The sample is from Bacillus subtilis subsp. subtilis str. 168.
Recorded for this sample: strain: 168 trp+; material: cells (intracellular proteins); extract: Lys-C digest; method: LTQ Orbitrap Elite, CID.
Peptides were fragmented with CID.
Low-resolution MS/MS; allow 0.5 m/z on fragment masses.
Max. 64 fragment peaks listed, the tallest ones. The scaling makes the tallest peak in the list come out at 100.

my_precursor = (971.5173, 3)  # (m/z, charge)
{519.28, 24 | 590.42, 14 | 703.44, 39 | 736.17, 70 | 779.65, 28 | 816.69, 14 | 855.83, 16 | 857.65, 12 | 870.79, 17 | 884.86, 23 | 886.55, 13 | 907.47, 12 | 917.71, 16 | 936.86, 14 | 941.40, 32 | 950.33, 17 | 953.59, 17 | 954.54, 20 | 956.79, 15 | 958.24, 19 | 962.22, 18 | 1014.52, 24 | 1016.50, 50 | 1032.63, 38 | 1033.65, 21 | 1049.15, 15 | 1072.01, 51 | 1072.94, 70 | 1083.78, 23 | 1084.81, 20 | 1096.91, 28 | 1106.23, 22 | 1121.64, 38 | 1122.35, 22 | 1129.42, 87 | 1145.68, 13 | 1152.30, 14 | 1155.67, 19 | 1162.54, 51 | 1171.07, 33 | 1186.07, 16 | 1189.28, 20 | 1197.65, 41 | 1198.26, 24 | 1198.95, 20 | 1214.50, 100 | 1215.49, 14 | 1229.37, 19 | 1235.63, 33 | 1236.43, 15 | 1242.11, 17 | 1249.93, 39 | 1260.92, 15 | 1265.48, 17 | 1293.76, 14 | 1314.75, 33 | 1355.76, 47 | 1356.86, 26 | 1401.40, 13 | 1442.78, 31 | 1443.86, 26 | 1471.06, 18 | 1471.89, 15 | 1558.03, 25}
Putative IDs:
* DGISAEVVDLRTVSPLDIDTIIASVE(cam)K | leaning, 70%
Explained peaks: 736.17 y(13)^2; 1162.54 b(22)^2; 1072.01 y(19)^2; 1355.76 b(13); 1197.65 b(23)^2; 703.44 y(6); 1032.63 y(9); 1171.07 y(21)^2; 1235.63 y(22)^2; 941.40 b(18)^2; 1442.78 b(14); 779.65 y(14)^2; 1443.86 b(14) isotope; 1356.86 b(13) isotope; 1014.52 y(18)^2 or y(9)-H2O; 519.28 y(4); 1033.65 y(9) isotope; 1155.67 b(11); 917.71 y(8); 1049.15 b(20)^2; 590.42 y(5); 886.55 b(9); 1145.68 y(10)